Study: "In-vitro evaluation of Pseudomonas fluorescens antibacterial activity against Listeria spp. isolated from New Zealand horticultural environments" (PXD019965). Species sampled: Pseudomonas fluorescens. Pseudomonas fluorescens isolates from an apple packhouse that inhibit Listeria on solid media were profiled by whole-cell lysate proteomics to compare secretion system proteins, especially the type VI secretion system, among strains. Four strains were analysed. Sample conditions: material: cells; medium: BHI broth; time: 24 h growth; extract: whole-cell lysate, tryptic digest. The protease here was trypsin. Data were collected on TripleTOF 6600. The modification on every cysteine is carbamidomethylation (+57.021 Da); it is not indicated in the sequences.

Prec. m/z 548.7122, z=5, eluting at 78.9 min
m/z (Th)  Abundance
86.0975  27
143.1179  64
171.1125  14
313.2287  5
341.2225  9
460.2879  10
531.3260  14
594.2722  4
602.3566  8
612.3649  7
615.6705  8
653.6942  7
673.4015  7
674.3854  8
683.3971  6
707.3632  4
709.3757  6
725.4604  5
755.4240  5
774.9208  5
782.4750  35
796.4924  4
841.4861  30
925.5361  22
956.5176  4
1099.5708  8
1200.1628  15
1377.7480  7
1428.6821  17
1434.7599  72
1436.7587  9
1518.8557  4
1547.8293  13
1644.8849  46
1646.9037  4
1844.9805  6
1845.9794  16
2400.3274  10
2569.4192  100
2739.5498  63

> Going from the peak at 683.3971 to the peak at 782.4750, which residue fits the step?
Gap of 99.0779 observed, consistent with residue mass 99.0684 for valine (V).

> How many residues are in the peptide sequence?
It contains 28 residues.

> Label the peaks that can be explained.
- y4, 460.29
- y5, 531.33
- y6, 602.36
- y7, 673.40
- y9, 841.49
- y10, 956.52
- y14, 1377.75
- y15, 1434.76
- y16, 1547.83
- y17, 1644.88
- y19, 1844.98
- y19+++, 615.67
- y24++, 1200.16
- y26, 2569.42
- b2, 171.11
- b4, 341.22
- b7, 683.40
- b8, 782.48
- y15-NH3++, 709.38
- a2, 143.12
- imm(L/I), 86.10

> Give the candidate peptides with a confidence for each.
GLGIVDKVIAEPLGGAHRDPAAAAATIR [0.99]

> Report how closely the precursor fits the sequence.
Theoretical m/z 548.7111; mass error +2.0 ppm.

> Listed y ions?
y4, y5, y6, y7, y9, y10, y14, y15, y16, y17, y19, y24 and y26.

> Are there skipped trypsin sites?
Cleavage was missed after K7 and R18, for a total of 2.

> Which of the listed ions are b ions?
b2, b4, b7 and b8.